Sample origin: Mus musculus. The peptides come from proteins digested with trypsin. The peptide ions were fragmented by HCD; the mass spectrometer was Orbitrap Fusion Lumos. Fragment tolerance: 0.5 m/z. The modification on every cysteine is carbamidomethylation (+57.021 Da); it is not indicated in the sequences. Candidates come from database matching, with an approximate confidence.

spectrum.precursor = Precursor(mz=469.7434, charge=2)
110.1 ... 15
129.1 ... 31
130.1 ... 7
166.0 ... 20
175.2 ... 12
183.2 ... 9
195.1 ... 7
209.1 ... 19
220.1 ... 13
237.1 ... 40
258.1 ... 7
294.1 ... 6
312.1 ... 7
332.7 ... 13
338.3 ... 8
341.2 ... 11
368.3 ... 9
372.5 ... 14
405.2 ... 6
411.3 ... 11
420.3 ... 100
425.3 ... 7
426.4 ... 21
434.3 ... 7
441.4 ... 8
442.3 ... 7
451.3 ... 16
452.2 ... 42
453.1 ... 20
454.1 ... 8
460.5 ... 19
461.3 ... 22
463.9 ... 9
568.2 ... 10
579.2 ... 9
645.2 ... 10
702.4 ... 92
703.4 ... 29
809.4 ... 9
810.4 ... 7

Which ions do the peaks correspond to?
175.2  y1
645.2  y6
702.4  y7
420.3  y8(2+)
237.1  b2
294.1  b3
258.1  y2-H2O
209.1  a2
460.5  precursor-H2O(2+)
110.1  immonium H
703.4  y7 iso1

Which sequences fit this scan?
{"VHGNTGPTR": "confident"}

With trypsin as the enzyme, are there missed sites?
No, none.

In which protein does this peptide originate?
U5 small nuclear ribonucleoprotein TSSC4 (Tssc4, Q9JHE7), residues 137 to 145.

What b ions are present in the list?
b2 and b3.

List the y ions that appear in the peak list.
y1, y6, y7 and y8.